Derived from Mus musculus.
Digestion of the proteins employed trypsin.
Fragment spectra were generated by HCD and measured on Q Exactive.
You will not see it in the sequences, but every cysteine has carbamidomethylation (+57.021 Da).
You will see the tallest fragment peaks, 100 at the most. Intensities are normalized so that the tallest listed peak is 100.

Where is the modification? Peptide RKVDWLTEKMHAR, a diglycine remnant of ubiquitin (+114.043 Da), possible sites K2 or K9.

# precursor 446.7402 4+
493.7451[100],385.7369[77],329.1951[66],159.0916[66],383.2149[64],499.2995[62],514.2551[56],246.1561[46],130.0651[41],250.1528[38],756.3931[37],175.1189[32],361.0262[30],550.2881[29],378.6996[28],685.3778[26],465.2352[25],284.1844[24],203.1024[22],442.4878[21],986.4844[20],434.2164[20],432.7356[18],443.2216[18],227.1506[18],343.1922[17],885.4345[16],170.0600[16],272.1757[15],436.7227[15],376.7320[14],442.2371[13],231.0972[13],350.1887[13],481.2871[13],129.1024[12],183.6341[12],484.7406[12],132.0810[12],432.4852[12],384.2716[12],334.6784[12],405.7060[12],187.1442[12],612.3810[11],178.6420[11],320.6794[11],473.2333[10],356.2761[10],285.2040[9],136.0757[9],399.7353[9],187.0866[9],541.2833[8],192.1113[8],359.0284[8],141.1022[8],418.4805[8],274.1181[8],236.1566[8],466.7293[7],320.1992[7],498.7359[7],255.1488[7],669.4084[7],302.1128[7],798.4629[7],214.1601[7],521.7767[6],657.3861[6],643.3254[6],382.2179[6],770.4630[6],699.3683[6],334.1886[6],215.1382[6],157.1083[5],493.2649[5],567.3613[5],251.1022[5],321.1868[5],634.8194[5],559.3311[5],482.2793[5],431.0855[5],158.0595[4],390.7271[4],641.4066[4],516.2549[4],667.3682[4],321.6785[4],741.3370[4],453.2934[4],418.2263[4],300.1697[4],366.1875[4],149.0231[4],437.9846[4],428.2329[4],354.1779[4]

b(4)²⁺ at 250.1528, y(7)²⁺ at 493.7451 and b(4) at 499.2995 will fit K9 but will not fit K2. K9 is the site: RKVDWLTEK[GG]MHAR.

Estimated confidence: 99%
Peak labels:
- 157.11: y(1)-H2O
- 159.09: imm W
- 175.12: y(1)
- 183.63: b(3)-H2O²⁺
- 187.14: LT-CO internal
- 192.11: y(3)²⁺
- 203.10: TE-CO internal
- 215.14: LT internal
- 231.10: TE internal
- 246.16: y(2)
- 250.15: b(4)²⁺
- 272.18: WL-CO internal
- 274.12: DW-CO internal
- 285.20: b(2)
- 300.17: WL internal
- 302.11: DW internal
- 334.19: b(5)-H2O²⁺
- 334.68: b(5)-NH3²⁺
- 343.19: b(5)²⁺
- 356.28: a(3)
- 366.19: y(3)-NH3
- 378.70: y(5)²⁺
- 383.21: y(3)
- 384.27: b(3)
- 390.73: b(6)-H2O²⁺
- 399.74: b(6)²⁺
- 434.22: y(6)-H2O²⁺
- 442.24: precursor-H2O⁴⁺
- 442.49: precursor-NH3⁴⁺
- 443.22: y(6)²⁺
- 473.23: TEK[GG] internal
- 481.29: b(4)-H2O
- 484.74: y(7)-H2O²⁺
- 493.75: y(7)²⁺
- 499.30: b(4)
- 514.26: y(4)
- 541.28: y(8)-H2O²⁺
- 550.29: y(8)²⁺
- 634.82: y(9)-NH3²⁺
- 643.33: y(9)²⁺
- 657.39: a(5)
- 667.37: b(5)-H2O
- 685.38: b(5)
- 756.39: y(5)
- 770.46: a(6)
- 798.46: b(6)
- 885.43: y(6)
- 986.48: y(7)